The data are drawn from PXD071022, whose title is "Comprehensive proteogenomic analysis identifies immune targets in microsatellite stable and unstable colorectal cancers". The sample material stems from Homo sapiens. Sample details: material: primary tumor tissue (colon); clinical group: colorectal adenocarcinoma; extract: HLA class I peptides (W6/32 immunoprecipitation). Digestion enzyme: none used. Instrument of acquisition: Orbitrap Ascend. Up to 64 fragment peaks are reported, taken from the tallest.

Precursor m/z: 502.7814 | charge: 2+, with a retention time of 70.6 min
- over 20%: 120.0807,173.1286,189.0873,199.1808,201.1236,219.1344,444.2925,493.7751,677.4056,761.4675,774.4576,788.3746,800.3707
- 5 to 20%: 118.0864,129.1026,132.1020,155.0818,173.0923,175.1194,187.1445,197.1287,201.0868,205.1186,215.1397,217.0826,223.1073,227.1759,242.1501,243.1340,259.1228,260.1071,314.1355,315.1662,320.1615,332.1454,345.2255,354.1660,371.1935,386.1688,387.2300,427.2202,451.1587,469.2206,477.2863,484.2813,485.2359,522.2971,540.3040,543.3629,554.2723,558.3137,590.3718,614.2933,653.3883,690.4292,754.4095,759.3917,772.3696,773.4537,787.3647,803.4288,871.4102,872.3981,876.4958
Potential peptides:
1. QDAFVVIGR, confident, 99%
Precursor mass error: +3.2 ppm | Matched intensity: 17% | Bonds covered: 7 of 8 | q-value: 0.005 | Protein: Phosphoacetylglucosamine mutase (PGM3, O95394) | Stretches of unproven order: I7-G8
Peak annotations:
120.08,immonium F
175.12,y(1)
345.23,y(3)
444.29,y(4)
493.78,p-H2O(2+)
543.36,y(5)
690.43,y(6)
761.47,y(7)
876.50,y(8)